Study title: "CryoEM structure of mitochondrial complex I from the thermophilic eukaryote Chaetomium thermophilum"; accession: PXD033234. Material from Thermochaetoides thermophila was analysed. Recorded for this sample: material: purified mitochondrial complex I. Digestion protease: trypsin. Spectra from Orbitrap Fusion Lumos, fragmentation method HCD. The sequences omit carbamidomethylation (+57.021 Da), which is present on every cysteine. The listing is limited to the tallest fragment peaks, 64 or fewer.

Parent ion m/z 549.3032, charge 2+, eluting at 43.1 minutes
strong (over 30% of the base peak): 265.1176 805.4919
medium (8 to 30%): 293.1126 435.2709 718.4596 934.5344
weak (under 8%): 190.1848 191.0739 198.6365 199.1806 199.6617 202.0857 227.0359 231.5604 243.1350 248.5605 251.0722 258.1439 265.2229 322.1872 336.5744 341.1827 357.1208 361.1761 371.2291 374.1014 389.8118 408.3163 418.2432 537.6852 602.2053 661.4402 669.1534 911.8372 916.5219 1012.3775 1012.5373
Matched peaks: 258.14: int. SGL, 265.12: a2, 293.11: b2, 322.19: y2, 371.23: int. SGLI, 418.24: y3-NH3, 435.27: y3, 661.44: y5, 718.46: y6, 805.49: y7, 916.52: y8-H2O, 934.53: y8
Matches:
1. YESGLIIFR, high, 99%
PTMs: none
Formula: C52H80N12O14
Monoisotopic mass: 1096.5917 Da
Share of listed intensity explained: 82%
Cleavages seen: 6 of 8
Protein match: Putative lipid-binding protein (CTHT_0056130, G0SC68)
Organism: Chaetomium thermophilum
Stretches of unproven order: F8-R9